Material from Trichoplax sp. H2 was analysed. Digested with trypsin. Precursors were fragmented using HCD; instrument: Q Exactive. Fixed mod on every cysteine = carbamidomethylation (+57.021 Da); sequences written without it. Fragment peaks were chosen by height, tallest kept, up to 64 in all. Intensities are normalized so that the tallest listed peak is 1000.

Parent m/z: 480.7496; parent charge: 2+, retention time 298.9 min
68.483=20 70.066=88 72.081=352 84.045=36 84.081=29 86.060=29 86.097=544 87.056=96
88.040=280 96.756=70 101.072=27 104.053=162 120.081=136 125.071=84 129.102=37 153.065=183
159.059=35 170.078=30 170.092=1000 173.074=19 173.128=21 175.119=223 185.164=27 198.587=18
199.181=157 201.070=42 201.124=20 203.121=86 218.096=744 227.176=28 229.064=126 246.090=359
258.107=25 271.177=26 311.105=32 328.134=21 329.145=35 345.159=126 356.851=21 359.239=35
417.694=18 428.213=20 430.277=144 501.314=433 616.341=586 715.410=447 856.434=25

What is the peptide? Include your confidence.
NMVDAAAIR (firm, 99%)

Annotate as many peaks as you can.
72.08  Imm-V
86.10  Imm-L/I
87.06  a1+
88.04  Imm-D
104.05  Imm-M
175.12  y1+
218.10  a2+
229.06  b2-NH3+
246.09  b2+
258.11  DAA internal
271.18  y2-NH3+
328.13  b3-NH3+
329.15  DAAA internal
345.16  b3+
359.24  y3+
430.28  y4+
501.31  y5+
616.34  y6+
715.41  y7+